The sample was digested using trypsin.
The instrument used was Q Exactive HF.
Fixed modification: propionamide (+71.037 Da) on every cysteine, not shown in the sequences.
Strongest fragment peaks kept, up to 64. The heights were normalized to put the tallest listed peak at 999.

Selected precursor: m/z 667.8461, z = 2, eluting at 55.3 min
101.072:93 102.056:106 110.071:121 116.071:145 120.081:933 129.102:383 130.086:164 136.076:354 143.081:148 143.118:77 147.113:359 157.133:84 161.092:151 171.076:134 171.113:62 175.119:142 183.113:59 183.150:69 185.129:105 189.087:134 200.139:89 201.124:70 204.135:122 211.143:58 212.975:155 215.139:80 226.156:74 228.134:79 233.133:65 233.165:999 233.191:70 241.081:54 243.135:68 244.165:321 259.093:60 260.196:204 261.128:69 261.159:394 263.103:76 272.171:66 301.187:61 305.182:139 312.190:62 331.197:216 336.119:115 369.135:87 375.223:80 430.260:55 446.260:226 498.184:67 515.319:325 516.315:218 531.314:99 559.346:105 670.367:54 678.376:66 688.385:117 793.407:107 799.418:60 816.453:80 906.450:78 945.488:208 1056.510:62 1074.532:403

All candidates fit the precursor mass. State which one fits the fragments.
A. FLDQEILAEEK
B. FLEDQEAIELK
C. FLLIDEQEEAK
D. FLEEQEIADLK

Pick D, FLEEQEIADLK. How many b and y ions match? 3 for A, 5 for B, 3 for C and 10 for D.

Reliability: near certain
Fragment matches: 233.165: a2, 120.081: F immonium, 1074.532: y9, 261.159: b2, 129.102: y1-H2O, 147.113: y1, 446.260: y4, 945.488: y8, 260.196: y2, 130.086: y1-NH3, 688.385: y6, 102.056: E immonium, 185.129: internal-IA, 559.346: y5, 101.072: Q immonium, 157.133: internal-IA-CO, 816.453: y7, 375.223: y3, 215.139: internal-LE-CO, 243.135: internal-LE, 1056.510: y9-H2O, 259.093: internal-EE, 799.418: y7-NH3, 241.081: internal-EE-H2O